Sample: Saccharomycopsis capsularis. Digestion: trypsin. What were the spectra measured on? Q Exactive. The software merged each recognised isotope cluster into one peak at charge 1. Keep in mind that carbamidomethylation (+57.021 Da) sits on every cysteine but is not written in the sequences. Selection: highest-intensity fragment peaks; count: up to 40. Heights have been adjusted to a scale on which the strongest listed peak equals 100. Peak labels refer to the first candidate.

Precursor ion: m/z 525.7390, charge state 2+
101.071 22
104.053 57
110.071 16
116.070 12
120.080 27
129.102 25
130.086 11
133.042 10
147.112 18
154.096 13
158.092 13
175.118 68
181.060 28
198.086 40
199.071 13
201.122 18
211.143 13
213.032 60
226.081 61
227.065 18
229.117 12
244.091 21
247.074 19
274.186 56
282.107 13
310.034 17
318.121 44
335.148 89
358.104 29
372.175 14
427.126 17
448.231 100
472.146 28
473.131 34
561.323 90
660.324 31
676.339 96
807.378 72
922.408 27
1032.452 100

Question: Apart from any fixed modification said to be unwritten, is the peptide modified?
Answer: No modification to report.

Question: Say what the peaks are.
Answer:
175.118: y1 +R
335.148: y2 +C
448.231: y3 +I
676.339: y5 +DL
807.378: y6 +M
922.408: y7 +D
244.091: b2 +QD
158.092: y1-NH3
318.121: y2-NH3
226.081: b2-H2O
227.065: b2-NH3
358.104: b3-NH3
472.146: b4-H2O
473.131: b4-NH3
101.071: a1
201.122: DL-CO internal
229.117: DL internal
247.074: DM internal
104.053: imm(M)
133.042: imm(C(cam))

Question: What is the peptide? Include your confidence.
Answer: QDMDLICR
Estimated confidence: 0.99

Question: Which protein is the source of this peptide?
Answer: Serine/threonine-protein phosphatase (DASC09_003850, A0AAV5QF20, Saccharomycopsis crataegensis), residues 239 to 246.

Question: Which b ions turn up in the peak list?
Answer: b2.

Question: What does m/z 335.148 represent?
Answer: m/z 335.148 is identified as y2, representing the last 2 residues (CR), charge 1+.

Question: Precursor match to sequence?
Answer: The calculated m/z comes out at 525.7390, for an error of 0.0 ppm.